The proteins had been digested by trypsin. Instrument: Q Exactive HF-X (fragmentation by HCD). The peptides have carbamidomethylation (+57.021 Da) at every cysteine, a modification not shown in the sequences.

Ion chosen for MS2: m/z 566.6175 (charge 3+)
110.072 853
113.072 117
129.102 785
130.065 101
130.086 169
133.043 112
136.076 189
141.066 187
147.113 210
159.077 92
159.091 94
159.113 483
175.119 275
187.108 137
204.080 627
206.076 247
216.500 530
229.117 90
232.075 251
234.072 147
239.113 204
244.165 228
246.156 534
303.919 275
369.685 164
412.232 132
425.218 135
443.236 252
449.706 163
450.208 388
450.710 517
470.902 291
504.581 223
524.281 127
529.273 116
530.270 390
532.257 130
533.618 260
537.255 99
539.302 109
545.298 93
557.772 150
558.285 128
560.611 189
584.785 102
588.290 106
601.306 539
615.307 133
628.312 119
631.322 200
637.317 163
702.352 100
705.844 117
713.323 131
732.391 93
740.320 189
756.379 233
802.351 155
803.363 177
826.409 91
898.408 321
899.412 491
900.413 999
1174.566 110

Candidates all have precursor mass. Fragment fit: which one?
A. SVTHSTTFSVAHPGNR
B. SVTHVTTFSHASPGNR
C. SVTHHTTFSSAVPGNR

The peptide is SVTHVTTFSHASPGNR (B). Matching b and y ions: 8 for A, 15 for B and 8 for C.

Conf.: very high, 99%
Peaks accounted for:
110.072 → immonium H
159.113 → a2
175.119 → y1
187.108 → b2
369.685 → y7^2
425.218 → b4
443.236 → y4
470.902 → y13^3
504.581 → y14^3
524.281 → b5
530.270 → y5
537.255 → y10^2
560.611 → precursor-H2O^3
584.785 → b11^2
601.306 → y6
628.312 → b12^2
637.317 → y12^2
705.844 → y13^2
756.379 → y14^2
1174.566 → y11